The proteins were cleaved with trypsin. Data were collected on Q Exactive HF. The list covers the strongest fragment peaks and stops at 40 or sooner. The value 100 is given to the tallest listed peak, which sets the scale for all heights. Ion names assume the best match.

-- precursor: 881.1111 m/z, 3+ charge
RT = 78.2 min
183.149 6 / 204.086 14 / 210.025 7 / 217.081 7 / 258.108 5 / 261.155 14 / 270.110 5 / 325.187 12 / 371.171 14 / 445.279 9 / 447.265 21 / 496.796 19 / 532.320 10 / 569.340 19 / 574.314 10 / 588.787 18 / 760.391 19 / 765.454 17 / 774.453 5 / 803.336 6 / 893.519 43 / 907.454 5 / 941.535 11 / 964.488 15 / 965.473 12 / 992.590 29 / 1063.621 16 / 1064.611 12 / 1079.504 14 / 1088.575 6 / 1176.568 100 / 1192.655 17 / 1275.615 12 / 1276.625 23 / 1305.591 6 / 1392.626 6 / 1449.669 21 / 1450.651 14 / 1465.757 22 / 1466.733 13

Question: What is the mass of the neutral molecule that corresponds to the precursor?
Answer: Neutral mass: 2640.311 Da; formula: (m/z − 1.00728) × 3.

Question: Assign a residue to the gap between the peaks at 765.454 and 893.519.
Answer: The gap comes to 128.065. The residue that fits is glutamine (Q), residue mass 128.059.

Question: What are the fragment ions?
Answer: 1176.57 = y11; 893.52 = b8; 992.59 = b9; 1465.76 = b14; 447.27 = b8^2+; 1449.67 = y14; 496.80 = b9^2+; 569.34 = b5; 760.39 = y7; 588.79 = y11^2+; 765.45 = b7; 1192.66 = b11; 1063.62 = b10; 964.49 = y9; 261.16 = y3; 1079.50 = y10; 325.19 = b6-NH3^2+; 574.31 = y6; 532.32 = b10^2+; 445.28 = y5; 217.08 = int. SE; 1305.59 = y12; 1392.63 = y13; 258.11 = int. AEG; 907.45 = y8

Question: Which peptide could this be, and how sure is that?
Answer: VLRAQ(+0.98)PVQVAEGSEPDGFWEALGGK
Posterior probability: 95%
Could also be: none in contention

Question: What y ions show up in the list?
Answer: y3, y5, y6, y7, y8, y9, y10, y11, y12, y13 and y14.

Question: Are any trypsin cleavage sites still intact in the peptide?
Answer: n = 1; after R3.